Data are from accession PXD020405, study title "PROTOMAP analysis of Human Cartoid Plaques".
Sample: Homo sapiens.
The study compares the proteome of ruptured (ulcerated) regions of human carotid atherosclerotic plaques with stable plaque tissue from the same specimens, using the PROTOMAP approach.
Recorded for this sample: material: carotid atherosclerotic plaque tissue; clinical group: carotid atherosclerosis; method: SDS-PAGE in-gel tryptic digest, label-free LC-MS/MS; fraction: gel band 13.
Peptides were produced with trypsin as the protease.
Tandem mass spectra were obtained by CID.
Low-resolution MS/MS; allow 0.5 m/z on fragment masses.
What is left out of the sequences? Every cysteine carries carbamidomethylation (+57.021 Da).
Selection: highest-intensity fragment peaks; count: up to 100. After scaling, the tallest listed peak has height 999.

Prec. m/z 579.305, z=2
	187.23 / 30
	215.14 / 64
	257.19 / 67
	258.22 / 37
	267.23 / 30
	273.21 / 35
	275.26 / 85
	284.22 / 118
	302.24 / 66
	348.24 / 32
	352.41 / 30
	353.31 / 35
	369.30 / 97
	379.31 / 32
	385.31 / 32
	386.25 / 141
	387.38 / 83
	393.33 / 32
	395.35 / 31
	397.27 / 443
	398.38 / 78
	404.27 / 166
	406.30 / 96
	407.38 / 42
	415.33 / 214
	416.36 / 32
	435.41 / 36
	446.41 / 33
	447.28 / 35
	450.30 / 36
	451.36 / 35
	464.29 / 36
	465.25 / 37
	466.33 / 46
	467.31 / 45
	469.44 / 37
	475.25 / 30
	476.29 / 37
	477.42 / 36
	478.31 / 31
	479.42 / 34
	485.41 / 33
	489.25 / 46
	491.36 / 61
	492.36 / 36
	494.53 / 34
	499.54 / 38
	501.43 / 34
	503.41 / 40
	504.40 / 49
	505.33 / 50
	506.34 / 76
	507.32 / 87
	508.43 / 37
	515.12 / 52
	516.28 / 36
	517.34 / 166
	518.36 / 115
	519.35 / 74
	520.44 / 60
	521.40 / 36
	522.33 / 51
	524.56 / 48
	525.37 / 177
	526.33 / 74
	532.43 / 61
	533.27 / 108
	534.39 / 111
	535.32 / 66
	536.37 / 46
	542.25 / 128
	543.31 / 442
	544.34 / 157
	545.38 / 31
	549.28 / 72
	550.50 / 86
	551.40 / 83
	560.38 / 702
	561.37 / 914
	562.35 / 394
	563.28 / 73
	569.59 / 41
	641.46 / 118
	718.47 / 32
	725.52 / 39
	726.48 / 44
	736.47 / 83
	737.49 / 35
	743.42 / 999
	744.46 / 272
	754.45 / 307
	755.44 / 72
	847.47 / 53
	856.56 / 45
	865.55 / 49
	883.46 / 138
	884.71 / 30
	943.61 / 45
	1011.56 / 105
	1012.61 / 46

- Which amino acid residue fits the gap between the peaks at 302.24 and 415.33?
  The difference is 113.09, which corresponds to leucine or isoleucine (L/I), residue mass 113.08.

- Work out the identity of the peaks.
  275.26: y2 | 404.27: y3 | 517.34: y4 | 743.42: y6 | 856.56: y7 | 943.61: y8 | 215.14: b2 | 302.24: b3 | 415.33: b4 | 641.46: b6 | 754.45: b7 | 883.46: b8 | 1011.56: b9 | 257.19: y2-H2O | 386.25: y3-H2O | 284.22: b3-H2O | 397.27: b4-H2O | 736.47: b7-H2O | 865.55: b8-H2O | 187.23: a2 | 398.38: b4-H2O M+1 | 416.36: b4 M+1 | 737.49: b7-H2O M+1 | 744.46: y6 M+1 | 755.44: b7 M+1 | 1012.61: b9 M+1

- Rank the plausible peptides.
  TLSLPELEQQ - near certain, 99%

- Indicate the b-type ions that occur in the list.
  b2, b3, b4, b6, b7, b8 and b9.